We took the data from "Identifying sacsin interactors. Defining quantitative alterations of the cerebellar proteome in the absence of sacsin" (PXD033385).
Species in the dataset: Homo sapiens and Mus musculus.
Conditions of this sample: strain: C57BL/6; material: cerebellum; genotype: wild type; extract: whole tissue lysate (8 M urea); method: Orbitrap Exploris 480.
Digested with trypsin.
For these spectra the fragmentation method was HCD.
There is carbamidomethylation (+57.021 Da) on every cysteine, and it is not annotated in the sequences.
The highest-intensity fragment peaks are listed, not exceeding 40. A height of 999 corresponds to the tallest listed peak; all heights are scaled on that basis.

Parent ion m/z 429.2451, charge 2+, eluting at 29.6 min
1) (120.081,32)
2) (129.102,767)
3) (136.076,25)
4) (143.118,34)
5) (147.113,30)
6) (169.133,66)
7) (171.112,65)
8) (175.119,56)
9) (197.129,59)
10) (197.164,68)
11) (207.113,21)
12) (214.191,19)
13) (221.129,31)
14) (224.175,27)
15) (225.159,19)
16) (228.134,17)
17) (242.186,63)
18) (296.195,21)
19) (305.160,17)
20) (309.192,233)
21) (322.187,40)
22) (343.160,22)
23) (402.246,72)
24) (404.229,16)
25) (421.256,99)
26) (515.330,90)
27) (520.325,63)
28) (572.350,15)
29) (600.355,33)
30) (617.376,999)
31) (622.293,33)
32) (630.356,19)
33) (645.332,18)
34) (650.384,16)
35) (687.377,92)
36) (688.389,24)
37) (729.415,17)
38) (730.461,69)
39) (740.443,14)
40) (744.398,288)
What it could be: {"LGGDLGARV": "high, 99%"}
Mods: none
Elemental formula: C36H64N12O12
Mass error: -1.2 ppm
Bonds covered: 5 of 8
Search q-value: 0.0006
Taxon: Mus musculus
Labelled peaks: 402.246 = y4 | 515.330 = y5 | 630.356 = y6 | 687.377 = y7 | 744.398 = y8 | 171.112 = b2 | 228.134 = b3 | 343.160 = b4 | 143.118 = a2